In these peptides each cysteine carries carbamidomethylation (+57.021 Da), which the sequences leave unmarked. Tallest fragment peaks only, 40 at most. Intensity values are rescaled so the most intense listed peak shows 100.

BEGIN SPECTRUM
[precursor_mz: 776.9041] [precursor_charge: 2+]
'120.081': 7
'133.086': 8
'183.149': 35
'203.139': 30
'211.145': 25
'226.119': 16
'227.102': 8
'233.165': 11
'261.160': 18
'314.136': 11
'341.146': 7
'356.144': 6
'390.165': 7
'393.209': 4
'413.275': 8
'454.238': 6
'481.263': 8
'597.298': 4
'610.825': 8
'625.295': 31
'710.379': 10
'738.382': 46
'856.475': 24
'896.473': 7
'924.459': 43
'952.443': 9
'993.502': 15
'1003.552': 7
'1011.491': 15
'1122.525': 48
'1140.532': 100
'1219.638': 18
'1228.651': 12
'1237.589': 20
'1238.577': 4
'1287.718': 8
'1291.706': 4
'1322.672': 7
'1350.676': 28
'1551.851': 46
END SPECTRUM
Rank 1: DTTGIHLWSEPILA
Probability: 99%
PTMs: none | Chemical formula: C71H109N17O22 | Mass error: +0.2 ppm | Intensity explained: 64% | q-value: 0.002 | Observed mass: 1551.794 Da | Termini: one end was not made by the enzyme
Marked peaks: 1140.532 -> b10, 1122.525 -> b10-H2O, 738.382 -> b7, 924.459 -> b8, 183.149 -> internal PI-CO, 625.295 -> b6, 203.139 -> y2, 1350.676 -> b12, 211.145 -> internal PI, 1237.589 -> b11, 1011.491 -> b9, 314.136 -> internal SEP, 710.379 -> y13-H2O²⁺, 227.102 -> internal EP, 413.275 -> y4, 1322.672 -> a12, 597.298 -> a6

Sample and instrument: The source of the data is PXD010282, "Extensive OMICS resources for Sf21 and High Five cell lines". Species in the dataset: Spodoptera frugiperda and Trichoplusia ni. Sample details: strain: High Five; material: cells; extract: tryptic peptides, high pH reversed-phase prefractionated; method: MaxQuant Andromeda peak list, HCD FTMS. Digested with trypsin. Note that fragments of known charge are reported as if singly charged.